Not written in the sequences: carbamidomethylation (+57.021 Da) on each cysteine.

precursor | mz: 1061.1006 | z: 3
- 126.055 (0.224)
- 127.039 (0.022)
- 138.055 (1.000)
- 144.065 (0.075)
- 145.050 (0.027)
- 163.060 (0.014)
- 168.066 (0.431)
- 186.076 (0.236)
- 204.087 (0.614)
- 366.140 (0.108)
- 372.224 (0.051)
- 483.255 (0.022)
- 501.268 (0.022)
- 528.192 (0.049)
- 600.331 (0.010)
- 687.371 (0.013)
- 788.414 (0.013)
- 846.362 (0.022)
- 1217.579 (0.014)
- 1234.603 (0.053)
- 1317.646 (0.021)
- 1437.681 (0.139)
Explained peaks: 138.055 (ox HexNAc fragment), 204.087 (ox HexNAc), 168.066 (ox HexNAc-2H2O), 186.076 (ox HexNAc-H2O), 1437.681 (Y1), 366.140 (ox HexHexNAc), 144.065 (ox HexNAc fragment), 1234.603 (Y0), 372.224 (y3), 528.192 (ox Hex2HexNAc), 846.362 (b8-NH3), 483.255 (y4-H2O), 501.268 (y4), 687.371 (y6), 788.414 (y7), 600.331 (y5)
Proposed sequence: FANNTSVEPQK with an N-glycan of composition HexNAc4Hex7 (+1946.687 Da) (unlocalised), probability 90%
Precursor neutral mass: 3180.280 Da

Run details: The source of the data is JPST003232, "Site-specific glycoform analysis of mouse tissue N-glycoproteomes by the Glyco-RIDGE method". Species: Mus musculus. Recorded for this sample: material: pancreas. Peptides were produced with trypsin as the protease. Acquisition was done on LTQ Orbitrap Velos.